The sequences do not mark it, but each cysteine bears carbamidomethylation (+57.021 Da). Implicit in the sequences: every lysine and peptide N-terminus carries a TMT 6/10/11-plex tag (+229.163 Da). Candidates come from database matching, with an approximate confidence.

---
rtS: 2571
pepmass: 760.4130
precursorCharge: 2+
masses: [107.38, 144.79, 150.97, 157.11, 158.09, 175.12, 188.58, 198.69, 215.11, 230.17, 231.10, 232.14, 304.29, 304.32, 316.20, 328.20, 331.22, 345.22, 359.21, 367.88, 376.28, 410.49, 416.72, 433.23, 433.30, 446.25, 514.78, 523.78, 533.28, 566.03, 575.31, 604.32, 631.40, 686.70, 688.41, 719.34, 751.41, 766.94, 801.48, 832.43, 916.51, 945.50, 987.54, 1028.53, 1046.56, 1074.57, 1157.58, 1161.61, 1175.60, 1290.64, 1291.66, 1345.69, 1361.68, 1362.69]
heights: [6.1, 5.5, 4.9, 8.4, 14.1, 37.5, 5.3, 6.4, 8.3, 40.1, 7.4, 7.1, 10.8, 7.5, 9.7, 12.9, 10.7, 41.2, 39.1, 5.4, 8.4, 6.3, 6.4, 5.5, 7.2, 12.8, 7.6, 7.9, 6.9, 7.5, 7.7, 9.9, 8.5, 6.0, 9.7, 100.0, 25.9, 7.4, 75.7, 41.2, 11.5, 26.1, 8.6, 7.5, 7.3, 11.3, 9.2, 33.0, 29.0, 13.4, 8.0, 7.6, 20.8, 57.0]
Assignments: 175.12 [y1]; 232.14 [y2]; 345.22 [y3]; 575.31 [y5]; 688.41 [y6]; 801.48 [y7]; 916.51 [y8]; 987.54 [y9]; 1074.57 [y10]; 1161.61 [y11]; 359.21 [b1]; 446.25 [b2]; 533.28 [b3]; 604.32 [b4]; 719.34 [b5]; 832.43 [b6]; 945.50 [b7]; 1046.56 [b8]; 1175.60 [b9]; 1345.69 [b11]; 157.11 [y1-18]; 158.09 [y1-17]; 215.11 [y2-17]; 328.20 [y3-17]; 1028.53 [b8-18]; 1157.58 [b9-18]; 331.22 [a1]; 751.41 [precursor-18^2+]; 231.10 [int. TE]; 230.17 [whole tag]
Shortlist:
  ESSADILTEIGR (0.99)
Modified residues: only the fixed ones
Chemical formula: C61[13C]4H111N16[15N]O24
Theoretical neutral mass: 1518.8092 Da
Mass error: +1.5 ppm
Share of listed intensity explained: 74%
Cleavages seen: 11 of 11
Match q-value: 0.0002
Protein: Voltage-gated monoatomic cation channel TMEM109 (Tmem109, Q6AYQ4)
Observed mass: 1518.811 Da
Order taken from the database: none

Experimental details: Source organism: Rattus norvegicus. Conditions of this sample: material: adenohypophysis; multiplexed conditions: negative control and GnRH (gonadorelin) treated. Digested with trypsin. Tandem mass spectra were obtained on Q Exactive HF by means of HCD fragmentation.